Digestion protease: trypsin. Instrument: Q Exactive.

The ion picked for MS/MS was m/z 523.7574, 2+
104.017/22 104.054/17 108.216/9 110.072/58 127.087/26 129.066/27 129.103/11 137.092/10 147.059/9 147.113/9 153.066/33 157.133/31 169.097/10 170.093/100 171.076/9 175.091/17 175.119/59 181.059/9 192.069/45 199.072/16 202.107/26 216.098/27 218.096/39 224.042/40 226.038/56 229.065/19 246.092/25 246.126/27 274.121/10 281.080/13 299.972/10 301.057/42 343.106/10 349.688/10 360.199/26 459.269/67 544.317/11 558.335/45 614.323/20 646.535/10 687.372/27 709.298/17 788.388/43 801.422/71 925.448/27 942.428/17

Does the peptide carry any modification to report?
No, there is none to report.

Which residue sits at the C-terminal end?
It is arginine (R).

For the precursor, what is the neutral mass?
1045.500 Da, the result of (m/z minus 1.00728) times 2.

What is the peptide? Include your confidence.
NMNEVVANR - confident

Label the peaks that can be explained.
immonium M 104.05, y1 175.12, a2 218.10, b2-NH3 229.07, b2 246.09, b3-NH3 343.11, y3 360.20, y4 459.27, y5 558.34, y6 687.37, y7 801.42

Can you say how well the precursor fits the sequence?
Against the calculated m/z of 523.7560, the error is +2.6 ppm.

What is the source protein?
Fumarate hydratase class II (fumC, P07343), residues 104 to 112.